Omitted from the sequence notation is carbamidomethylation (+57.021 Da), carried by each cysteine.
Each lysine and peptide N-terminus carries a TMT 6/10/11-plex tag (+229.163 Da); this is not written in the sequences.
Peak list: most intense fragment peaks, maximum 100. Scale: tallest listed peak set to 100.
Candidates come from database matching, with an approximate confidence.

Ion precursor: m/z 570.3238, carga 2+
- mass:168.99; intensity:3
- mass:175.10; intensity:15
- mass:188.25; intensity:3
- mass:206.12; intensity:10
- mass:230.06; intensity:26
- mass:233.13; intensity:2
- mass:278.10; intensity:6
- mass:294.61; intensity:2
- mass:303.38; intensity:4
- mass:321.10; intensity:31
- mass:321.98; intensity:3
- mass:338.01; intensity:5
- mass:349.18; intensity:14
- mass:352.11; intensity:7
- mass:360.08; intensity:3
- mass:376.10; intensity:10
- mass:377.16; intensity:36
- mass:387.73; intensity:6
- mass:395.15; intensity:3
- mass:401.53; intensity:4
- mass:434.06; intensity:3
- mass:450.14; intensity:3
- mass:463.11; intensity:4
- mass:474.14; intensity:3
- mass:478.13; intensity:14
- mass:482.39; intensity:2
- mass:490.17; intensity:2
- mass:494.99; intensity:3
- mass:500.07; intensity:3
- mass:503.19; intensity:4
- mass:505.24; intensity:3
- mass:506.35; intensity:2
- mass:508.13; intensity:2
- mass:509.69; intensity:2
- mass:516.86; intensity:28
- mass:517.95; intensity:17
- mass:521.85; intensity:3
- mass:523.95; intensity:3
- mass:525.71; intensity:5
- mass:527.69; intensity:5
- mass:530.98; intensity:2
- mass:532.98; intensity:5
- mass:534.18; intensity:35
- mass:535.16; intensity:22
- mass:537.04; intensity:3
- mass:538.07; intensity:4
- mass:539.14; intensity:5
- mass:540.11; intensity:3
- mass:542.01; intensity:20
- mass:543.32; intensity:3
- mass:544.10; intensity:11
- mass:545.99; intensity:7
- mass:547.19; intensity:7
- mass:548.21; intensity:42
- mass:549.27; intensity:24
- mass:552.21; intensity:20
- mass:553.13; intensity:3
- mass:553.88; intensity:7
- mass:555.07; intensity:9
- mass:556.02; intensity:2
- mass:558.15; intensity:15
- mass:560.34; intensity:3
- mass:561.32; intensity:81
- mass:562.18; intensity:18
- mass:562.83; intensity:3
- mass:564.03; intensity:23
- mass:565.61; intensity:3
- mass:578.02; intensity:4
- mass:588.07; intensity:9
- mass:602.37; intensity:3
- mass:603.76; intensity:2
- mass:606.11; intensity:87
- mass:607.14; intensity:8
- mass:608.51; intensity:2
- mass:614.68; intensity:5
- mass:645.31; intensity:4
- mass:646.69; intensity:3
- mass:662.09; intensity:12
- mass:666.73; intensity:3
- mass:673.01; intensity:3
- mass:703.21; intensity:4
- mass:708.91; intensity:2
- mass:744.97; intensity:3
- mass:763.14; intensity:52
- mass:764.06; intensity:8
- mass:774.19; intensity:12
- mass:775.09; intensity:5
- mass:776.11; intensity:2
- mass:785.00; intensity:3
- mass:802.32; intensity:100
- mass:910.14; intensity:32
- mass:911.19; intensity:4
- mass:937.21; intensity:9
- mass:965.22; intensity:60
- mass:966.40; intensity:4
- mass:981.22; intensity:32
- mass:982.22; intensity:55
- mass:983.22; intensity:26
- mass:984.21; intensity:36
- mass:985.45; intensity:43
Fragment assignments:
y1 +R: 175.10
y2 +Y: 338.01
y4 +PV: 534.18
y5 +Q: 662.09
y6 +T: 763.14
b1 +F: 377.16
b2 +T: 478.13
b3 +Q: 606.11
b4 +P: 703.21
b5 +V: 802.32
b6 +Y: 965.22
b3-H2O: 588.07
a1: 349.18
a2: 450.14
precursor-H2O++: 561.32
b3 isotope: 607.14
y6 isotope: 764.06
b6 isotope: 966.40
Candidates, best first: {"FTQPVYR": "good, 95%"}
Mods: only the fixed ones | Matched intensity: 41% | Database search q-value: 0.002 | Source protein: Protocadherin gamma A11 (Pcdhga11, Q91XY8) | Position in protein: 242-248 | Protein's organism: Mus musculus | Order not fixed by the main ion series: none

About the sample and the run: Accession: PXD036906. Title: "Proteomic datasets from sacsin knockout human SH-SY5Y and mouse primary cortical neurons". The analysed material came from Mus musculus. Cleaved with trypsin. MS/MS fragmentation: CID. Fragment m/z values are accurate only to about 0.5.